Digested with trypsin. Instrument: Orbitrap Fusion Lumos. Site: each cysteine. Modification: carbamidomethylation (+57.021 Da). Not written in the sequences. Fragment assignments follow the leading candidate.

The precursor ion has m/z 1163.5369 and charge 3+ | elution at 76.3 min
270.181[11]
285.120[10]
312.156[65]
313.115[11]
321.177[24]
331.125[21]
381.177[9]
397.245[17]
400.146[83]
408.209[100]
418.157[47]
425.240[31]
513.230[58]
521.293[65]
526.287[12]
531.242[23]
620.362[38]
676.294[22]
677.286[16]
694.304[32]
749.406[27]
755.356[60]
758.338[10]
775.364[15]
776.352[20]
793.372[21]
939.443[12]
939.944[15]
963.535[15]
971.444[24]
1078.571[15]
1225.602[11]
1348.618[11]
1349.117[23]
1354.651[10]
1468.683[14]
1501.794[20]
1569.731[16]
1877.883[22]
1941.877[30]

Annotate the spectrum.
408.21	y4
400.15	b4-H2O
521.29	y5
312.16	internal-VPD
513.23	b5-H2O
418.16	b4
620.36	y6
694.30	b6
425.24	internal-PDVI
1941.88	y17
749.41	y7
321.18	y3
971.44	y17^2
531.24	b5
1349.12	y24^2 13C
676.29	b6-H2O
1877.88	y17-CH4SO
331.13	b3
793.37	b7
776.35	b7-NH3
1569.73	y14
939.94	y17-CH4SO^2 13C
775.36	b7-H2O
1078.57	y10
963.54	y9
1468.68	y13
939.44	y17-CH4SO^2
526.29	internal-PDVIT
1348.62	y24^2
313.12	b3-H2O
1225.60	y11
1354.65	y12

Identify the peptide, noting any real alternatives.
DTNSIYVPDVITNDPQM(ox)TNEM(ox)DTLEVISSSK [99%]

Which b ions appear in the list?
b3, b4, b5, b6 and b7.

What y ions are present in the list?
y3, y4, y5, y6, y7, y9, y10, y11, y12, y13, y14, y17 and y24.

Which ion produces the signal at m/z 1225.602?
The signal at m/z 1225.602 is annotated y11: the last 11 residues (MDTLEVISSSK), charge 1+.